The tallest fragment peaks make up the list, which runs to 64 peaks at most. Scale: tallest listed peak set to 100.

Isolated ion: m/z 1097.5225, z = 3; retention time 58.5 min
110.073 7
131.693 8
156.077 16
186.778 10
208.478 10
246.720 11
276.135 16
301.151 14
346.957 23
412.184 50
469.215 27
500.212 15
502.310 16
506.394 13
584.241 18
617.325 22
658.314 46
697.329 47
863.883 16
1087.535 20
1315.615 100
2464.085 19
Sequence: AGFLLDPSVSQGAAYSPEGQPMGSFVLDGQQH
Posterior probability: 90%
PTMs: none
Precursor mass error: +3.2 ppm
Explained intensity: 77%
Protein: Homeobox protein Meis2 (MEIS2, O14770)
Location: 345-376
Organism: Homo sapiens
Order taken from the database: A1-F3, P7-S16, P17-Q20, P21-M22, G23-V26, G29-Q31
Ions assigned:
ion	m/z
y12	1315.615
int PEGQ	412.184
y6	697.329
y12++	658.314
y4	469.215
b6	617.325
y10	1087.535
y5	584.241
y1	156.077
b3	276.135
y16++	863.883
b5	502.310
H immonium	110.073

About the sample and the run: The sample analysed here came from Homo sapiens. Fragmentation method: HCD.